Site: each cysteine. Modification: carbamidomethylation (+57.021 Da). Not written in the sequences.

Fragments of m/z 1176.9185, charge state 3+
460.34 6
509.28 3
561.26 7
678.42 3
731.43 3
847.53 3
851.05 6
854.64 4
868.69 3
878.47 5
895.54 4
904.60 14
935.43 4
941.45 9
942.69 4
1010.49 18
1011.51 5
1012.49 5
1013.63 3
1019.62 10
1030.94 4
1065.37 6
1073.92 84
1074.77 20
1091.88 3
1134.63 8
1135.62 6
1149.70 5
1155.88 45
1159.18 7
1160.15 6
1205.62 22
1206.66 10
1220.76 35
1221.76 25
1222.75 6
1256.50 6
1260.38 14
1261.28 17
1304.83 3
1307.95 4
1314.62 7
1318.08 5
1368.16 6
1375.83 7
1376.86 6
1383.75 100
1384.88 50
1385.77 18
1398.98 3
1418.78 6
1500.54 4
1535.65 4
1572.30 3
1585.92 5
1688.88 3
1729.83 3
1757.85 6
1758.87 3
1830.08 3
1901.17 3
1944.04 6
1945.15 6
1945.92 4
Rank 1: IAGGPLGEVTDPLYPGGSFDPLGLADDPEAFAELK (low); else IAGGPLGEVTDPIYPGGSFDPLGLADDPEAFAELK (low)
I/L variants: identical fragment masses.
Identified fragments for the first candidate:
ion	m/z
b14	1383.75
y21++	1073.92
b14 M+1	1384.88
b13	1220.76
b13 M+1	1221.76
y11	1205.62
b11	1010.49
y8	904.60
y24++	1260.38
y11 M+1	1206.66
y9	1019.62
y10	1134.63
y13	1375.83
y16++	851.05
y10 M+1	1135.62
y26++	1368.16
y13 M+1	1376.86
b20	1944.04
y4	460.34
b20 M+1	1945.15
b11 M+1	1011.51
y15	1585.92
b10	895.54
y6	678.42
b6	509.28

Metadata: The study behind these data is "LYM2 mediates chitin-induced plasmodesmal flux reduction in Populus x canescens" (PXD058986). This sample is of Populus tremula x Populus alba origin. The sample: strain: INRA 717-1B4; material: leaf; extract: chitin bead affinity pull-down, SDS-PAGE gel slice in-gel tryptic digest. Digest: trypsin. The data come from LTQ Orbitrap Velos. Expect fragment mass errors of up to 0.5 m/z.